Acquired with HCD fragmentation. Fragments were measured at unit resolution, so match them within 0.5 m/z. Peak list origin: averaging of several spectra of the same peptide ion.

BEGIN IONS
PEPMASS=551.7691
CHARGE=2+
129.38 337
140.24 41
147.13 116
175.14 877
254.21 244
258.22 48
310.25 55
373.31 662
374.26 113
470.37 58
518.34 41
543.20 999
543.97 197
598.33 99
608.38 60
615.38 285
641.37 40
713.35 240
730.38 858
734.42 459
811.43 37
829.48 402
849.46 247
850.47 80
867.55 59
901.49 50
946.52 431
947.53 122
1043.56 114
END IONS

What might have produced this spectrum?
RPDMDDVVR, 99%

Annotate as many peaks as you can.
175.14 y1
373.31 y3
734.42 y6
849.46 y7
946.52 y8
254.21 b2
615.38 b5
730.38 b6
829.48 b7
470.37 y4-18
598.33 b5-17
713.35 b6-17
811.43 b7-18
129.38 a1
543.20 prec-18^2
374.26 y3 isotope
850.47 y7 isotope
947.53 y8 isotope

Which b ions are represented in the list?
b2, b5, b6 and b7.

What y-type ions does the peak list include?
y1, y3, y6, y7 and y8.

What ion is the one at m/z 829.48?
Ion b7 is the peak at m/z 829.48: the first 7 residues (RPDMDDV), charge 1+.